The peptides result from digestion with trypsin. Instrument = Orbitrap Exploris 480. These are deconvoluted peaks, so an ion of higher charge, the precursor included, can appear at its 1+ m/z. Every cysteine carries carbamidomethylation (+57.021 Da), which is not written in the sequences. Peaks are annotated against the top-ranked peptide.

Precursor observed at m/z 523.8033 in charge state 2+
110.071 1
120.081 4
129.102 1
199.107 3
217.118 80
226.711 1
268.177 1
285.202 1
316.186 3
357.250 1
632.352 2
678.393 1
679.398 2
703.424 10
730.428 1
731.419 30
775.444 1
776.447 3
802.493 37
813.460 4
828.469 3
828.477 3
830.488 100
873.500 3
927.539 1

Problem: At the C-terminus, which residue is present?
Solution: Threonine, written T.

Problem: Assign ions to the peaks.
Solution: 217.12 y2 +PT, 316.19 y3 +V, 285.20 b2 +KR, 632.35 b5 +PSY, 731.42 b6 +V, 830.49 b7 +V, 927.54 b8 +P, 199.11 y2-18, 268.18 b2-17, 813.46 b7-17, 703.42 a6, 802.49 a7

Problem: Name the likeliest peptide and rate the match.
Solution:
* KRPSYVVPT: 0.99

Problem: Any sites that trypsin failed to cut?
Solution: 1; cleavage was missed after K1.

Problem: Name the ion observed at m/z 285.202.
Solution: m/z 285.202: b2, the first 2 residues (KR), charge 1+.

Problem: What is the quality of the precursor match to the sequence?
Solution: Theory gives m/z 523.8033; the error is then 0.0 ppm.